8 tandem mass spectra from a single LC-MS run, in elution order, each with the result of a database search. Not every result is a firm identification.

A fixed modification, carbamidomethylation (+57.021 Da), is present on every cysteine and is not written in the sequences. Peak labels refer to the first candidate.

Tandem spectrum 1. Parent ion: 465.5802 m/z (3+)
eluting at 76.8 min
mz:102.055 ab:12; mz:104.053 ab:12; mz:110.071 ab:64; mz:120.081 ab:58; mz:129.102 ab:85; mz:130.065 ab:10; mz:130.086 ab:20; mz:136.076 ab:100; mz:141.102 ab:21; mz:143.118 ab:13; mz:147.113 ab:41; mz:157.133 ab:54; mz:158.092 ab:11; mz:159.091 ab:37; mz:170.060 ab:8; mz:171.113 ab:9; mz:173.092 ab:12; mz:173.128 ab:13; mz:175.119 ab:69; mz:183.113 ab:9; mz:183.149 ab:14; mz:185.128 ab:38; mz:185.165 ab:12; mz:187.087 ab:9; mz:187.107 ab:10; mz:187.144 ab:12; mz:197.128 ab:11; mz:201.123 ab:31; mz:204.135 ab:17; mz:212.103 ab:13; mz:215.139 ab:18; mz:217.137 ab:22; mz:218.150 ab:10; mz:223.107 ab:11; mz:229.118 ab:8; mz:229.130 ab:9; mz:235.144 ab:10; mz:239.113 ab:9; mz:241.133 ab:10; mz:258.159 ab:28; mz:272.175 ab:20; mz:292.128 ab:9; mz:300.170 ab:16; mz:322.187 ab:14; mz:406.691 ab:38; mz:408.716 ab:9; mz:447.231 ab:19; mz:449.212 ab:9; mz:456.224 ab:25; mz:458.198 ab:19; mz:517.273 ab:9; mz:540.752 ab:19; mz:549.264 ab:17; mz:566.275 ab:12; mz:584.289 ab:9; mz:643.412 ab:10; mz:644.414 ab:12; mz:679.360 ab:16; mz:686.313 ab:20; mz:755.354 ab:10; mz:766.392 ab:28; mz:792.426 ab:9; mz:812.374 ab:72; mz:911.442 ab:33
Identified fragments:
175.12 y1
447.23 y4
584.29 y5
755.35 y7
812.37 y8
406.69 y8++
911.44 y9
456.22 y9++
549.26 y10++
185.13 b2
158.09 y1-NH3
229.13 y2-NH3
566.28 y5-H2O
540.75 y10-NH3++
157.13 a2
110.07 immonium H
159.09 immonium W
Candidates:
#1 LAIWVGGNHSNAR (prob. 99%)
Chemical formula: C61H95N21O17
Calculated mass: 1393.7215 Da
Bonds covered: 8 of 12
Precursor neutral mass: 1393.719 Da

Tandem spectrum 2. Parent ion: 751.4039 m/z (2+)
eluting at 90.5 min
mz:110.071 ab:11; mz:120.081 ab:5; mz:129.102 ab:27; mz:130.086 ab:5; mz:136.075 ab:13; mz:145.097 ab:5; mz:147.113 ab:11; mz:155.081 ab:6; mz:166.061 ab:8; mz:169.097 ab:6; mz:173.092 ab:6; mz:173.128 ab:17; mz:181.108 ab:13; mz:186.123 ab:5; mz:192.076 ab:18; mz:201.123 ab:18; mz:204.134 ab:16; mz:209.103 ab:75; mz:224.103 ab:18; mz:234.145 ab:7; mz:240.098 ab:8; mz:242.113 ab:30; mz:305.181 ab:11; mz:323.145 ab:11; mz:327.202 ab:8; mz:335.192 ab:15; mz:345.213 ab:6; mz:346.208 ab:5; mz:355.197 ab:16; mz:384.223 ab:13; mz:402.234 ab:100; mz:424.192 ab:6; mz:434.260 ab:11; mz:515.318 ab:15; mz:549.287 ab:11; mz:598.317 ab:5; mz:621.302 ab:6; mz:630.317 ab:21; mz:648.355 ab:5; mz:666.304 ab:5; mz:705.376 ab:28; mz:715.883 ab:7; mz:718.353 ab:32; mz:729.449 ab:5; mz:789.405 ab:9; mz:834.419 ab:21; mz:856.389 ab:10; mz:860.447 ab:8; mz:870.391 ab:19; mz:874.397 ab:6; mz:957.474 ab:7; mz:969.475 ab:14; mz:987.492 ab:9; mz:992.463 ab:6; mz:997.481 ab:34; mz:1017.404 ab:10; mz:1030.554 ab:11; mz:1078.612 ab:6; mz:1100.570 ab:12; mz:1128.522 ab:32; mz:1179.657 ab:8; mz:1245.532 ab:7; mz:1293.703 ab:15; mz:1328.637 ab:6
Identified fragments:
147.11 y1
204.13 y2
305.18 y3
402.23 y4
515.32 y5
729.45 y7
1078.61 y10
1179.66 y11
1293.70 y12
715.88 y13++
209.10 b2
323.15 b3
424.19 b4
874.40 b8
987.49 b9
1100.57 b10
129.10 y1-H2O
130.09 y1-NH3
186.12 y2-H2O
384.22 y4-H2O
856.39 b8-H2O
969.48 b9-H2O
181.11 a2
110.07 immonium H
120.08 immonium F
Candidates:
#1 AHNTTTFTIIPTGK (prob. 99%)
Chemical formula: C67H108N18O21
Calculated mass: 1500.7936 Da
Bonds covered: 11 of 13
Precursor neutral mass: 1500.793 Da

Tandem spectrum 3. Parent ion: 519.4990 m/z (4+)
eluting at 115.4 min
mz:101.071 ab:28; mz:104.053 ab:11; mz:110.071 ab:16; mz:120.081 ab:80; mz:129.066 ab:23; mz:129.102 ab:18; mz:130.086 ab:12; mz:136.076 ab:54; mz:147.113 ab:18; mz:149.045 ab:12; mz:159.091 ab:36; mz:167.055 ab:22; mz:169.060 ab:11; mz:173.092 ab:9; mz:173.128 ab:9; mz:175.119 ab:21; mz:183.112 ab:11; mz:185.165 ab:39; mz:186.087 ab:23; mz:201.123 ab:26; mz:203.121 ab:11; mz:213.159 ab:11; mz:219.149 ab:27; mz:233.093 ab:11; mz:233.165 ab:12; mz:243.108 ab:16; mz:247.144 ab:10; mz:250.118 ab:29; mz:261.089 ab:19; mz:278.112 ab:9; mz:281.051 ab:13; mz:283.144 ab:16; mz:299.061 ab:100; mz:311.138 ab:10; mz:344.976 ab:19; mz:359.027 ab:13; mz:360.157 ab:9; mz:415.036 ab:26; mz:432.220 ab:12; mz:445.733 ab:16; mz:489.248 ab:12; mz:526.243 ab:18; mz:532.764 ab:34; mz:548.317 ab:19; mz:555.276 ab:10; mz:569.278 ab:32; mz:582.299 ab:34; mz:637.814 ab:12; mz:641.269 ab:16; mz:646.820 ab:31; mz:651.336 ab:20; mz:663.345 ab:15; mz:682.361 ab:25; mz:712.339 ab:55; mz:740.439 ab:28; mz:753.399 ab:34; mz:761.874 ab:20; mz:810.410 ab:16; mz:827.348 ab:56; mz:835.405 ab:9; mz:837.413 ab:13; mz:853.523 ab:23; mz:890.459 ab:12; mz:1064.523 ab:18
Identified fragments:
175.12 y1
432.22 y3
569.28 y4
682.36 y5
753.40 y6
890.46 y7
445.73 y7++
489.25 y8++
1064.52 y9
532.76 y9++
582.30 y10++
646.82 y11++
712.34 y12++
637.81 y11-H2O++
360.16 internal-MEV
101.07 immonium Q
104.05 immonium M
110.07 immonium H
120.08 immonium F
136.08 immonium Y
Candidates:
#1 GGNYFIMEVSSHAIHQER (prob. 99%)
Chemical formula: C90H135N27O28S
Calculated mass: 2073.9691 Da
Bonds covered: 11 of 17
Precursor neutral mass: 2073.967 Da

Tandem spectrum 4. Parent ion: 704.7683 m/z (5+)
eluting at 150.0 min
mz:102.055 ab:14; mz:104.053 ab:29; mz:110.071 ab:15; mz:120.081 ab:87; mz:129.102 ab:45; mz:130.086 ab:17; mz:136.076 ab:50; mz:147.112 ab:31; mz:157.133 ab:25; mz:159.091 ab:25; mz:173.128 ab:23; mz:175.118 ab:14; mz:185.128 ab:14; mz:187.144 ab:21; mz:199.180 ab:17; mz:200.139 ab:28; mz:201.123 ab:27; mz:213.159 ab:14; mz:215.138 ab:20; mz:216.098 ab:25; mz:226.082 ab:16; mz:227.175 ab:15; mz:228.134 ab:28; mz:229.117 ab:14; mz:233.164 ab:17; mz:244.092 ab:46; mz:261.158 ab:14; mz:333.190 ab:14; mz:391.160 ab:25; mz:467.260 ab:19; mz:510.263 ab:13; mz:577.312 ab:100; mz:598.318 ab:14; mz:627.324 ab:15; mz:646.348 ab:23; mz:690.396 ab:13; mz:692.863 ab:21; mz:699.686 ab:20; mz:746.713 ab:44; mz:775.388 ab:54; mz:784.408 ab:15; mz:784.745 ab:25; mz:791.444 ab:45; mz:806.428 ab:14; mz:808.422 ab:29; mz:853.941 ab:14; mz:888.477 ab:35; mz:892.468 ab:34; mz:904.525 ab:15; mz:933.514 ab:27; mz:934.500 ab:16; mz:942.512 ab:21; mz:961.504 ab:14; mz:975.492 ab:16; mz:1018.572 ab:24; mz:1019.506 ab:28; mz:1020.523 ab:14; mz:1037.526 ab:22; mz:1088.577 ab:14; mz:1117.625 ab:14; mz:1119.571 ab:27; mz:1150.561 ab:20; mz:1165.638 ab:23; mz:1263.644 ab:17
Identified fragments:
147.11 y1
646.35 y5
853.94 y14++
1119.57 y19++
746.71 y19+++
784.41 y20+++
130.09 y1-NH3
933.51 b10-H2O
467.26 b10-H2O++
1020.52 b20-NH3++
129.10 a2
102.06 immonium E
104.05 immonium M
110.07 immonium H
784.75 y20+++ 13C
Candidates:
#1 VGVLHSLSGTM[+15.9949]AISETTLKDTMLMLIDEQNKK (prob. 45%)
#2 VGVLHSLSGTMAISETTLKDTMLM[+15.9949]LIDEQNKK (prob. 10%)
Precursor neutral mass: 3518.805 Da

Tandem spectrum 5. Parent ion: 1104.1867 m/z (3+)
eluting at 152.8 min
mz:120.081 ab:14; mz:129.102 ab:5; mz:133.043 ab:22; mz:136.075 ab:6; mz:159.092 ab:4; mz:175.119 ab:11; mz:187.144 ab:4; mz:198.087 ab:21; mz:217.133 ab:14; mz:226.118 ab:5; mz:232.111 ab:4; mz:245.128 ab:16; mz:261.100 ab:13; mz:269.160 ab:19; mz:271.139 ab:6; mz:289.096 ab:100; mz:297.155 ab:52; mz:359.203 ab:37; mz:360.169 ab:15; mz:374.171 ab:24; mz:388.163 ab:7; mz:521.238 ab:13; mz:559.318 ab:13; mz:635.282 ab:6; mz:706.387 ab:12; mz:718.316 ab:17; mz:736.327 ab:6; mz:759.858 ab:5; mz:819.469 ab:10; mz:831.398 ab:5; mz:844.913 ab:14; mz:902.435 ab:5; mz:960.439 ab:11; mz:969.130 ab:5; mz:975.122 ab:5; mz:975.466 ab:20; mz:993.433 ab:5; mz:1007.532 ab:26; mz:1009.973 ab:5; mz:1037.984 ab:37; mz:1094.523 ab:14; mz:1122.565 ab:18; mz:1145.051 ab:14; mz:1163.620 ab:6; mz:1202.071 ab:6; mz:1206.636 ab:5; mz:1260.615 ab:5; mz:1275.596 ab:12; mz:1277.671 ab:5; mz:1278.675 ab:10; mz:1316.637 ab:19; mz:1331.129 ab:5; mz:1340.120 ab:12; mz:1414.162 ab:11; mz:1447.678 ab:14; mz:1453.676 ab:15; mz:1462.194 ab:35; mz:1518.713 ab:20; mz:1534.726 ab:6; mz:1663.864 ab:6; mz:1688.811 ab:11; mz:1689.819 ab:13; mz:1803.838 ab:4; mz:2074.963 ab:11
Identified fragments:
175.12 y1
359.20 y3
559.32 y5
706.39 y6
819.47 y7
1007.53 y9
1122.57 y10
1316.64 y12
1447.68 y13
1518.71 y14
759.86 y14++
1688.81 y16
844.91 y16++
1803.84 y17
902.44 y17++
2074.96 y20
1037.98 y20++
1094.52 y21++
1145.05 y22++
1202.07 y23++
1275.60 y24++
1340.12 y25++
1462.19 y27++
289.10 b3
388.16 b4
1331.13 y25-H2O++
1453.68 y27-NH3++
261.10 a3
360.17 a4
217.13 internal-PF-CO
245.13 internal-PF
374.17 internal-PFE
521.24 internal-PFEF
635.28 internal-PFEFN
736.33 internal-PFEFNT
120.08 immonium F
133.04 immonium C(cam)
1689.82 y16 13C
Candidates:
#1 AGCVPFEFNTIGVDDGIAMGHDGMLFSLPSR (prob. 99%)
Chemical formula: C145H220N38O45S3
Calculated mass: 3309.5257 Da
Bonds covered: 20 of 30
Precursor neutral mass: 3309.538 Da

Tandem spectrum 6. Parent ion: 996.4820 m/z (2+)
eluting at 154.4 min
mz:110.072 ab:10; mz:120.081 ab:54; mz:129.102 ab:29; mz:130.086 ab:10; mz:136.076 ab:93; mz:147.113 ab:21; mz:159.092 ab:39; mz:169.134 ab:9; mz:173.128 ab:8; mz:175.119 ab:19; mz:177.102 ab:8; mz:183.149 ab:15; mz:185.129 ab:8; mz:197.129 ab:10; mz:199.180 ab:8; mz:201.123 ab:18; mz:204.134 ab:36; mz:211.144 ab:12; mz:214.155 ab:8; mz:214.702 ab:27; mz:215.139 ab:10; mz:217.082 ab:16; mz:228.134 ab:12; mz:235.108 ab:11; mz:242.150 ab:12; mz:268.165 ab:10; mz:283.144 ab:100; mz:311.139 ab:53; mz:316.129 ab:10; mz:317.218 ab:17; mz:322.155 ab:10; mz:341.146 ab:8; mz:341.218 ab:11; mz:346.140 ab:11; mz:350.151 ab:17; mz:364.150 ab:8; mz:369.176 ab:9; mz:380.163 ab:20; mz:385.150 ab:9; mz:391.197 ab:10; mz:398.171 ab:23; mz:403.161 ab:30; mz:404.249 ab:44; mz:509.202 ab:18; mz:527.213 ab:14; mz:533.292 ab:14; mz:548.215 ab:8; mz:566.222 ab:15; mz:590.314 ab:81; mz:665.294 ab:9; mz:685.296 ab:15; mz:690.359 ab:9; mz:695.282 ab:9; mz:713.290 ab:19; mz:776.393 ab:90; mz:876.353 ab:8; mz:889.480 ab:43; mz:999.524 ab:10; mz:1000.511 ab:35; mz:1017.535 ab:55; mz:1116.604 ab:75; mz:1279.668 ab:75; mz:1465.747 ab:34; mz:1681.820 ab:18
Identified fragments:
147.11 y1
204.13 y2
317.22 y3
404.25 y4
533.29 y5
590.31 y6
776.39 y7
889.48 y8
1017.54 y9
1116.60 y10
1279.67 y11
1465.75 y12
1681.82 y14
311.14 b2
398.17 b3
527.21 b4
713.29 b5
876.35 b6
129.10 y1-H2O
130.09 y1-NH3
999.52 y9-H2O
1000.51 y9-NH3
380.16 b3-H2O
509.20 b4-H2O
695.28 b5-H2O
283.14 a2
685.30 a5
173.13 internal-SL-CO
201.12 internal-SL
214.16 internal-QL-CO
217.08 internal-SE
228.13 internal-VQ
235.11 internal-FS
242.15 internal-QL
316.13 internal-EW
322.16 internal-WY-CO
341.22 internal-VQL
346.14 internal-FSE-H2O
350.15 internal-WY
364.15 internal-FSE
385.15 internal-SEW-H2O
391.20 internal-YVQ
403.16 internal-SEW
566.22 internal-SEWY
120.08 immonium F
136.08 immonium Y
159.09 immonium W
Candidates:
#1 YFSEWYVQLWGESLGK (prob. 99%)
Chemical formula: C97H130N20O26
Calculated mass: 1990.9465 Da
Bonds covered: 14 of 15
Precursor neutral mass: 1990.949 Da

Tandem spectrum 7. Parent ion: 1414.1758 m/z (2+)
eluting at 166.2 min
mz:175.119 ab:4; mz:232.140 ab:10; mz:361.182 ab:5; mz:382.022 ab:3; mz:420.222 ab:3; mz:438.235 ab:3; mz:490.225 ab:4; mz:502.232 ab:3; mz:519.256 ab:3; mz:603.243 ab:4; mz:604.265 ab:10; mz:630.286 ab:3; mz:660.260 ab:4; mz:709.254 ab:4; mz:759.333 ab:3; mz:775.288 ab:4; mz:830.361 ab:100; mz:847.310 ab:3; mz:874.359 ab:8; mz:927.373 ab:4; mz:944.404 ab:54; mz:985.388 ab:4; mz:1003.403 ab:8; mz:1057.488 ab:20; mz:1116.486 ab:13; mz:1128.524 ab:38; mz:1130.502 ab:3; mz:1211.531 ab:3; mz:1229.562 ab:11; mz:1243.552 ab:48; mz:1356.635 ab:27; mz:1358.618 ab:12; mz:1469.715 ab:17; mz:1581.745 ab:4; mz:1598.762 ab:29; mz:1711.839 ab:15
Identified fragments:
175.12 y1
232.14 y2
361.18 y3
490.23 y4
604.27 y5
830.36 y7
944.40 y8
1057.49 y9
1128.52 y10
1243.55 y11
1356.64 y12
1469.72 y13
502.23 b5
1358.62 b12
927.37 y8-NH3
438.24 b5-CH4SO
Candidates:
#1 VGPTM[+15.9949]EEDELIQLIDALNPENEEGR (prob. 99%)
Chemical formula: C118H191N31O47S
Calculated mass: 2826.3229 Da
Bonds covered: 13 of 24
Precursor neutral mass: 2826.337 Da

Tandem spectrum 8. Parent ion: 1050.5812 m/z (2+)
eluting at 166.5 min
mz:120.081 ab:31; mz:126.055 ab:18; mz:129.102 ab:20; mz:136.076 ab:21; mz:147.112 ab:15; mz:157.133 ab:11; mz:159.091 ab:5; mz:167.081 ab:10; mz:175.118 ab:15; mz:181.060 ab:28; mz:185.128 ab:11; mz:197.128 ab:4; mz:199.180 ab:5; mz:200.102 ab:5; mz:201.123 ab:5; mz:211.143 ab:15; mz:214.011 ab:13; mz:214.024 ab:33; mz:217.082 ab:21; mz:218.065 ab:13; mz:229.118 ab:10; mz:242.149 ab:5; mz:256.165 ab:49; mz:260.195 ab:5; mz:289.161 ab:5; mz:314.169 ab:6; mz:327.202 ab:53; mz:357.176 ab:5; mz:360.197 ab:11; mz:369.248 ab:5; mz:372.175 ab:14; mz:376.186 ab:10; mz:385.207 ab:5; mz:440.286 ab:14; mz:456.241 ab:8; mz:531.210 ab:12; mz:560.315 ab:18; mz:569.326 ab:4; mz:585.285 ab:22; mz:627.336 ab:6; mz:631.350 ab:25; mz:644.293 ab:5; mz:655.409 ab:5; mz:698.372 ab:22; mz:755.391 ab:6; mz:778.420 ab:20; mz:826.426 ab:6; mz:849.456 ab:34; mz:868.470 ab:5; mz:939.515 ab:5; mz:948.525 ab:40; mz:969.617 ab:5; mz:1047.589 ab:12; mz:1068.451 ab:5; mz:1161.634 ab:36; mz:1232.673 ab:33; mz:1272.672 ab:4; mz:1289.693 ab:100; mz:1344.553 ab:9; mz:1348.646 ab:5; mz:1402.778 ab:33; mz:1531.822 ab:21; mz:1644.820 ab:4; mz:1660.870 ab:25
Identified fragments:
175.12 y1
289.16 y2
360.20 y3
560.32 y5
631.35 y6
778.42 y7
849.46 y8
948.53 y9
1047.59 y10
1161.63 y11
1232.67 y12
1289.69 y13
1402.78 y14
1531.82 y15
1660.87 y16
256.17 b3
327.20 b4
440.29 b5
569.33 b6
698.37 b7
868.47 b9
939.52 b10
1272.67 y13-NH3
157.13 internal-AI-CO
185.13 internal-AI
201.12 internal-SL
242.15 internal-LGA
314.17 internal-AIE
369.25 internal-AIAI
372.18 internal-IEE
120.08 immonium F
Candidates:
#1 AAIAIEELGANVVAFASLANR (prob. 50%)
#2 AALAIEELGANVVAFASLANR (prob. 50%)
Precursor neutral mass: 2099.148 Da

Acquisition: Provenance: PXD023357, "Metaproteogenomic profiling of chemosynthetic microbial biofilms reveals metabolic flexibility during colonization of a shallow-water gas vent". Conditions of this sample: organism: microbial mat metagenome (Epsilon- and Gammaproteobacteria); material: filamentous microbial biofilm; setting: shallow-water marine gas vent, about 3 m depth; extract: total protein, Laemmli buffer and urea, in-gel trypsin digest; method: label-free nanoLC-MS/MS, C18, Q Exactive HF, data-dependent acquisition. Peptides were generated by digestion with trypsin.